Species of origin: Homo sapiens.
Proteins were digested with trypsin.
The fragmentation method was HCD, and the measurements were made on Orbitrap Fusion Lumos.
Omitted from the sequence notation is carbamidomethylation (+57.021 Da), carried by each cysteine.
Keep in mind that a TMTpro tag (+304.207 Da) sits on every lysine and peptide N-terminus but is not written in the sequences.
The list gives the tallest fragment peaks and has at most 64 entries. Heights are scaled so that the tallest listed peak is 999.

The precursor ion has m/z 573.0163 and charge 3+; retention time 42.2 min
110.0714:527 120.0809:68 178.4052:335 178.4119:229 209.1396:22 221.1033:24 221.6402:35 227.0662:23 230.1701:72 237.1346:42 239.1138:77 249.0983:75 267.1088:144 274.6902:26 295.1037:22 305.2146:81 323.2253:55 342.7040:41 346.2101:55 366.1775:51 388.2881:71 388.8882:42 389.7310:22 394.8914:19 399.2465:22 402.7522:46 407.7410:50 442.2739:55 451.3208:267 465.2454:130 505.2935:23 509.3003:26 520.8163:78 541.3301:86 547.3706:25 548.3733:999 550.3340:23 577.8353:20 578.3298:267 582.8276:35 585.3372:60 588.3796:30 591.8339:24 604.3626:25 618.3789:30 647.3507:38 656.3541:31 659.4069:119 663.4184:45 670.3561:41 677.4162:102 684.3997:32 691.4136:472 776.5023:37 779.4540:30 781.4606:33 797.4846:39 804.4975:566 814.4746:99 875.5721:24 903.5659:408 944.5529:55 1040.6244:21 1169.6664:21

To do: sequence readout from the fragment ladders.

The neutral mass calculated from the precursor m/z 573.0163 and charge 3+ is 1716.027 Da.

Stepping through the y ions from the C-terminus, beginning from water plus a proton (19.018):
y1 451.3208: +432.3030 = K(+304.21)
y2 548.3733: +97.0525 = P
y3 677.4162: +129.0429 = E
y4 814.4746: +137.0584 = H
Mass difference, last y ion to MH+: 902.56 = residues not identified by this step

From the N-terminus, the b series, with one proton (1.007) as its origin:
b1 465.2454: +464.2381 = C(+57.02) with the terminal +304.21
b2 578.3298: +113.0844 = L/I
b3 691.4136: +113.0838 = L/I
b4 804.4975: +113.0839 = L/I
b5 903.5659: +99.0684 = V
b6 1040.6244: +137.0585 = H
b7 1169.6664: +129.0420 = E
MH+ minus water minus the last b ion: 529.36 = possibly K(+304.21) + P (order not shown)

CLLLVHEPK, calculated mass 1716.025 Da, is the peptide that was matched. Telling L from I takes more than these masses.

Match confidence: very strong
Fragment assignments: 548.37: y2; 804.50: b4; 110.07: immonium H; 691.41: b3; 903.57: b5; 451.32: y1; 578.33: b2; 267.11: int(HE); 465.25: b1; 659.41: y3-H2O; 677.42: y3; 814.47: y4; 305.21: tag ion; 520.82: b6++; 239.11: int(HE-CO); 249.10: int(HE-H2O); 585.34: b7++; 366.18: int(VHE); 407.74: y4++; 663.42: a3; 237.13: int(VH); 776.50: a4; 274.69: y2++; 875.57: a5; 550.33: a2; 209.14: int(VH-CO); 1040.62: b6; 1169.67: b7